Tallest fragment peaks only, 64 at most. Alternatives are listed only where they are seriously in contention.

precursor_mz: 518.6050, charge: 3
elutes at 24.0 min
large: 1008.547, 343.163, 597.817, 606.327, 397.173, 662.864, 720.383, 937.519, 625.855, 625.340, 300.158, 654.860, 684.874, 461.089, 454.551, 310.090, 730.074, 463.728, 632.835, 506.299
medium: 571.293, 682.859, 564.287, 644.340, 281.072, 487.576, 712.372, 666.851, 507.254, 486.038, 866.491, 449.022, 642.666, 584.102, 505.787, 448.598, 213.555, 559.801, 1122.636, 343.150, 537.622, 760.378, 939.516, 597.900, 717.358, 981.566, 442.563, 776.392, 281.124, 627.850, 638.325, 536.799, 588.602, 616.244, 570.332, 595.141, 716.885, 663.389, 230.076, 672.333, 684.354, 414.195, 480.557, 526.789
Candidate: NDIAAKYKELGFQG (0.90)
Precursor error: +3.0 ppm
Bonds covered: 5 of 13
Residues whose order the peaks leave open: A5-Y7, K8-G14
Annotated peaks: {"b3": 343.163, "y11-17^2": 597.817, "y11^2": 606.327, "b4-17": 397.173, "y12^2": 662.864, "y13^2": 720.383, "DIA internal": 300.158, "b12-18^2": 666.851, "b7": 776.392, "b2": 230.076, "b4": 414.195}

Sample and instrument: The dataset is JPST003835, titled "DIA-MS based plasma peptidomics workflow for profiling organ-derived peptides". The analysed material came from Mus musculus. Take into account that no protease digestion was applied to these peptides. What were the spectra measured on? timsTOF HT.